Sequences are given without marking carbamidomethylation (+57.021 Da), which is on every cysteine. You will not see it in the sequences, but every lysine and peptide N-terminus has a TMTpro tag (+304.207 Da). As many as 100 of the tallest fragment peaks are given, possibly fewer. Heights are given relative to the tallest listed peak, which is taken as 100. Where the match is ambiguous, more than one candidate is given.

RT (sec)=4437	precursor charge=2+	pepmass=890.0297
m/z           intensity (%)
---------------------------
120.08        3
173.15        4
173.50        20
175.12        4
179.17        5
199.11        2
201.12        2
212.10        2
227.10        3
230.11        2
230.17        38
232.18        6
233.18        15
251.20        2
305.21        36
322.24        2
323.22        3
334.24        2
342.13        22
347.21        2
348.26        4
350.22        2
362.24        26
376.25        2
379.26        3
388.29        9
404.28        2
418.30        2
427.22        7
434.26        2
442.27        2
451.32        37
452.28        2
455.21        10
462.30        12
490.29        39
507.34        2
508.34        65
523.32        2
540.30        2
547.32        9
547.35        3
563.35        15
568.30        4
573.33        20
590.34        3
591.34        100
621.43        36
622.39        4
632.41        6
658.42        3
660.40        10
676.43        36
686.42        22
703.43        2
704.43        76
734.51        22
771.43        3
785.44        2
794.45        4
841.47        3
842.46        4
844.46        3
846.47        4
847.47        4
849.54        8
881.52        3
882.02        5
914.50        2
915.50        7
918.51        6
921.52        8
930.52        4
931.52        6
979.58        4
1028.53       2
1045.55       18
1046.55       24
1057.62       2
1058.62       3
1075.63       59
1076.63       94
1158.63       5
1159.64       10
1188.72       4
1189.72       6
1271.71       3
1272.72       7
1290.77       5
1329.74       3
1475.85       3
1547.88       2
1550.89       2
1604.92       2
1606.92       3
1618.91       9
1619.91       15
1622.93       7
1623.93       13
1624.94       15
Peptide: GQTIPEDILGK
Reliability: 99%
Mods: only the fixed ones | Chemical formula: C67[13C]14H137N15[15N]4O24 | Calculated monoisotopic mass: 1778.0435 Da | Bond coverage: 9 of 10 | Protein: mitogen-activated protein kinase kinase (Map2k6, A0ABK0M3C5) | Organism: Rattus norvegicus | Precursor neutral mass: 1778.045 Da | Residues whose order the peaks leave open: P5-E6
Peak assignments:
| m/z | ion |
|---|---|
| 199.11 | int(PE-CO) |
| 212.10 | int(QT-H2O) |
| 227.10 | int(PE) |
| 230.11 | int(QT) |
| 305.21 | whole tag |
| 334.24 | a1 |
| 342.13 | int(PED) |
| 362.24 | b1 |
| 451.32 | y1 |
| 455.21 | int(IPED) |
| 462.30 | a2 |
| 490.29 | b2 |
| 508.34 | y2 |
| 563.35 | a3 |
| 568.30 | int(PEDIL) |
| 573.33 | b3-H2O |
| 591.34 | b3 |
| 621.43 | y3 |
| 676.43 | a4 |
| 686.42 | b4-H2O |
| 704.43 | b4 |
| 734.51 | y4 |
| 849.54 | y5 |
| 881.52 | prec-NH3^2 |
| 882.02 | prec-NH3^2 iso1 |
| 930.52 | b6 |
| 1045.55 | b7 |
| 1046.55 | b7 iso1 |
| 1057.62 | y7-H2O |
| 1075.63 | y7 |
| 1158.63 | b8 |
| 1188.72 | y8 |
| 1271.71 | b9 |

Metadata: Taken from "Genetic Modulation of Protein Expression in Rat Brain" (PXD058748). Source species: Rattus norvegicus. The sample: material: whole brain. Proteolysis was carried out with trypsin. Note that the data were acquired on Orbitrap Fusion with HCD fragmentation.